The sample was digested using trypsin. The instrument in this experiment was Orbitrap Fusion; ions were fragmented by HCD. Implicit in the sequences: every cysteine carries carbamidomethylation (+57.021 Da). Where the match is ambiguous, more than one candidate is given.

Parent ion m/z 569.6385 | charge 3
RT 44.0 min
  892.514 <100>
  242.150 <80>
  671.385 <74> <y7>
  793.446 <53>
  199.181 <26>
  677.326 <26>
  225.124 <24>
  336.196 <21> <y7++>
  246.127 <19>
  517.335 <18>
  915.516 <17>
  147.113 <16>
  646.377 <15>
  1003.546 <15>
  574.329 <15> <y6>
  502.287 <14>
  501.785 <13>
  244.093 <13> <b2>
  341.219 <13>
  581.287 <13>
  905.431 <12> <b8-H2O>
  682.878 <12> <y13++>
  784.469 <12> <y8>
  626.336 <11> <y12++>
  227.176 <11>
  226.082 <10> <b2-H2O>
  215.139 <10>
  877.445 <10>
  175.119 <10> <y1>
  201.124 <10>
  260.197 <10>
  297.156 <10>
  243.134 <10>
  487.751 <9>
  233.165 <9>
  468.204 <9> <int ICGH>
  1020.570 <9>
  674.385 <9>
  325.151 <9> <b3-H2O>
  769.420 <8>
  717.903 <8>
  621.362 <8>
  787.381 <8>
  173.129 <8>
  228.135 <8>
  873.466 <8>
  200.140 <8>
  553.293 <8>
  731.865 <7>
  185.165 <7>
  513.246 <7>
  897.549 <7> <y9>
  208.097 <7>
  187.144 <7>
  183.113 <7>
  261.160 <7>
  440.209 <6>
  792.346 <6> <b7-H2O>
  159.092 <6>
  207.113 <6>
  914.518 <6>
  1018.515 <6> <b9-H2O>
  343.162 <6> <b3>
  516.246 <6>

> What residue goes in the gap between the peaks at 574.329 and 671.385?
Taking the difference yields 97.056, in agreement with proline (P), residue mass 97.053.

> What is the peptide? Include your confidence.
* ENVICGHLIPAGTGLR (confidence 0.99)

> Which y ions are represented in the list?
y1, y6, y7, y8, y9, y12 and y13.

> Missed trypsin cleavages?
Missed cleavages: none.